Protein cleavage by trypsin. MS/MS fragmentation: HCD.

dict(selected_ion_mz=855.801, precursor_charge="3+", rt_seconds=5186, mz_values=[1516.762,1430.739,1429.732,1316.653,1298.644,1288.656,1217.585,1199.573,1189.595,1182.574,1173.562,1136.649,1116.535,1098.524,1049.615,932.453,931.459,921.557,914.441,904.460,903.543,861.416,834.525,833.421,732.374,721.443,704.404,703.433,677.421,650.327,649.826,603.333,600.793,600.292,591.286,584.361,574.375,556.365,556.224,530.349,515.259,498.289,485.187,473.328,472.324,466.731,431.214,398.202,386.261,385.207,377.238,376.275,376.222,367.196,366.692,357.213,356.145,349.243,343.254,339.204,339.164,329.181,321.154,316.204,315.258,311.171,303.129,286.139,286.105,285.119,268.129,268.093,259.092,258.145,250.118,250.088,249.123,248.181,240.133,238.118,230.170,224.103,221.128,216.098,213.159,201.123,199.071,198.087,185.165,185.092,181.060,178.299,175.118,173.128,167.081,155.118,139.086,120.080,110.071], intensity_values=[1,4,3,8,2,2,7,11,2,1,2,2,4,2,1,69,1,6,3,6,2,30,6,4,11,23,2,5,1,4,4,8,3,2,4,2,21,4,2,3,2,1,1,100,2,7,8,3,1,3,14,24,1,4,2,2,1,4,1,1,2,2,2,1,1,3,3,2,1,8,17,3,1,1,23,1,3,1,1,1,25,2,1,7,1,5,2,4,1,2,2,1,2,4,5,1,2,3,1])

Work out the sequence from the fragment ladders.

Precursor m/z 855.801 at 3+ works out to 2564.381 Da neutral mass.

y ions, from the C-terminus, starting at water plus a proton (19.018):
y1 376.275: +357.257 = K(+229.16)
y2 473.328: +97.053 = P
y3 574.375: +101.047 = T
y4 721.443: +147.068 = F
y5 834.525: +113.082 = L/I
y6 921.557: +87.032 = S
y7 1049.615: +128.058 = Q
y8 1136.649: +87.034 = S
The whole peptide (MH+) lies 1428.74 above the last y ion, matching a gap of unknown composition

b series, N-terminal residue first, counted from a proton (1.007):
b1 377.238: +376.231 = F with the terminal +229.16
b3 603.333: +226.095 = a gap that may be E + P (this step gives no order)
b4 732.374: +129.041 = E
b5 861.416: +129.042 = E
b6 932.453: +71.037 = A
b8 1116.535: +184.082 = a gap that may be P + S (this step gives no order)
b9 1217.585: +101.050 = T
b10 1316.653: +99.068 = V
b11 1429.732: +113.079 = L/I
b12 1516.762: +87.030 = S

Combined: [+229.1629]-F<gap 226.095>EEA<gap 184.082>TVLSQSLFTPK[+229.1629]. These steps give only the mass of each gap. L = Leu or Ile.

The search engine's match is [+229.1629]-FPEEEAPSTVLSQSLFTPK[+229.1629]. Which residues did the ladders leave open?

226.095 = PE (calculated 226.095)
184.082 = PS (calculated 184.085)
The whole peptide comes to 2564.378 Da, against 2564.381 measured.

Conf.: almost certain
Peak labels:
120.080: Imm-F
167.081: internal-PS-H2O
173.128: internal-TV-CO
185.092: internal-PS
185.165: internal-VL-CO
198.087: internal-SQ-H2O
201.123: internal-TV
213.159: internal-VL
216.098: internal-SQ
221.128: internal-FT-CO
230.170: cleaved tag
249.123: internal-FT
259.092: internal-EE
268.129: internal-PST-H2O
285.119: internal-SQS-H2O
286.139: internal-PST
303.129: internal-SQS
311.171: internal-LSQ-H2O
329.181: internal-LSQ
349.243: a1
356.145: internal-PEE
376.275: y1
377.238: b1
385.207: internal-PSTV
473.328: y2
485.187: internal-PEEE
498.289: internal-PSTVL
556.224: internal-PEEEA
556.365: y3-H2O
574.375: y3
603.333: b3
703.433: y4-H2O
721.443: y4
732.374: b4
833.421: a5
834.525: y5
861.416: b5
903.543: y6-H2O
904.460: a6
914.441: b6-H2O
921.557: y6
932.453: b6
1049.615: y7
1098.524: b8-H2O
1116.535: b8
1136.649: y8
1189.595: a9
1199.573: b9-H2O
1217.585: b9
1288.656: a10
1298.644: b10-H2O
1316.653: b10
1429.732: b11
1430.739: b11 13C
1516.762: b12